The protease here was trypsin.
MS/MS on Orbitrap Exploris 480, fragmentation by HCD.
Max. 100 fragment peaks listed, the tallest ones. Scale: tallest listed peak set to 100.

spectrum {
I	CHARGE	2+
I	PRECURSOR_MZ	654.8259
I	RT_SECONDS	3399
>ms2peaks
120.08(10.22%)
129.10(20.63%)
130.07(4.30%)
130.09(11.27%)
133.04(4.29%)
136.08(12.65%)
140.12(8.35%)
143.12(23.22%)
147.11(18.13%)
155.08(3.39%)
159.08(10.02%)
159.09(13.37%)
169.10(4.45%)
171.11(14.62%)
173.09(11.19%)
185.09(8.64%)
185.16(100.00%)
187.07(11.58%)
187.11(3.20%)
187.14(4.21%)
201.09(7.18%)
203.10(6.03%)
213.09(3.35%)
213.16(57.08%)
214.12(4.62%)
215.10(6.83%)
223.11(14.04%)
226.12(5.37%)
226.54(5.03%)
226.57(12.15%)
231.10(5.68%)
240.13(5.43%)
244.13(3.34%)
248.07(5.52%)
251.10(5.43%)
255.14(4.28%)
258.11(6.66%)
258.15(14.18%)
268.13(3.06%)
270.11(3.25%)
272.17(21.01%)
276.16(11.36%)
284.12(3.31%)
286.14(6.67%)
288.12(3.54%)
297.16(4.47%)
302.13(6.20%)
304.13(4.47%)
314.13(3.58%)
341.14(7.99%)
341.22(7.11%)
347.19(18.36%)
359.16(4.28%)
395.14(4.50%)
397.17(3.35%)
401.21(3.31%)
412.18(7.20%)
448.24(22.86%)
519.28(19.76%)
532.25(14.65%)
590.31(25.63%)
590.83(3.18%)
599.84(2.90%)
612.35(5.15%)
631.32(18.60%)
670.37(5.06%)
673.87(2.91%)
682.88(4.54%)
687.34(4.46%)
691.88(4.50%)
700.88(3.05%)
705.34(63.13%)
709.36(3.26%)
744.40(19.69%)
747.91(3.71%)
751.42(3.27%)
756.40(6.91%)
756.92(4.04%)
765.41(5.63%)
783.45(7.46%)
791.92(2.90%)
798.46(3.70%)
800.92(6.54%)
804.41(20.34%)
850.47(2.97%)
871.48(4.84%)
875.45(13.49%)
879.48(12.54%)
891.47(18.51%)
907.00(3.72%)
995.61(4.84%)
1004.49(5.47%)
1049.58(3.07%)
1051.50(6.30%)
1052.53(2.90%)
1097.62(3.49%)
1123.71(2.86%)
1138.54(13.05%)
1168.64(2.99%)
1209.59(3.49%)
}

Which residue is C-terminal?
Arginine, i.e. R.

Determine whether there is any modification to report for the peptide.
Yes, the peptide carries carbamidomethylation on C4.

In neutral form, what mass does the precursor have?
1307.637 Da; that is (m/z − 1.00728) times 2.

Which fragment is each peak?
{"a2": 143.12, "y2": 272.17, "y6": 744.40, "y5": 631.32, "y7": 891.47, "y4": 532.25, "b2": 171.11, "b3": 258.15, "y9": 1138.54, "imm. F": 120.08, "y8": 1051.50, "b3-H2O": 240.13, "imm. C(cam)": 133.04, "y2-NH3": 255.14, "y3": 401.21}

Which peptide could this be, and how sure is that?
VASC(cam)FLVMEPR
Estimated confidence: 99%